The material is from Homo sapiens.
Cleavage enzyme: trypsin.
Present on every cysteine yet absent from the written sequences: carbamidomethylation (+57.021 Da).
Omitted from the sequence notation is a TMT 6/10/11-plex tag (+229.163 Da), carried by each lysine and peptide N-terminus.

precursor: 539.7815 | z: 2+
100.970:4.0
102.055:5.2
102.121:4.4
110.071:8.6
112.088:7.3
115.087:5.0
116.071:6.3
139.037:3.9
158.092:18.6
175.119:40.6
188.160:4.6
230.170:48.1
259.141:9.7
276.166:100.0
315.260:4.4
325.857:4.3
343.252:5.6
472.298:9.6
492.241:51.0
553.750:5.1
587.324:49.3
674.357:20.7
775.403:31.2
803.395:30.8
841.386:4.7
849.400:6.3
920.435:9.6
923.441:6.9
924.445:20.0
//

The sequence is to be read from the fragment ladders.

Precursor: m/z 539.7815; charge: 2+; neutral mass: 1077.548 Da.

The y series is read from the C-terminus and starts from water plus a proton (19.018):
y1 175.119: +156.101 = R
y2 276.166: +101.047 = T
y4 492.241: +216.075 = a gap consistent with D + T, or E + S
Intact peptide (MH+) less the final y ion: 586.31 = residues not identified by this step

We read the b series from the N-terminus, starting from a proton (1.007):
b1 343.252: +342.245 = L/I with the terminal +229.16
b2 472.298: +129.046 = E
b3 587.324: +115.026 = D
b4 674.357: +87.033 = S
b5 803.395: +129.038 = E
From: last b ion; to: whole peptide (MH+ - H2O); difference: 257.15 = a gap consistent with R + T

The spectrum is assigned to LEDSETR, calculated mass 1077.551 Da. The mass differences alone cannot distinguish L from I.

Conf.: high, 99%
Fragment matches: {"y2": 276.166, "y4": 492.241, "b3": 587.324, "cleaved tag": 230.170, "y1": 175.119, "a5": 775.403, "b5": 803.395, "b4": 674.357, "y1-NH3": 158.092, "y2-NH3": 259.141, "b2": 472.298, "immonium R-NH3": 112.088, "b1": 343.252, "immonium E": 102.055, "a1": 315.260}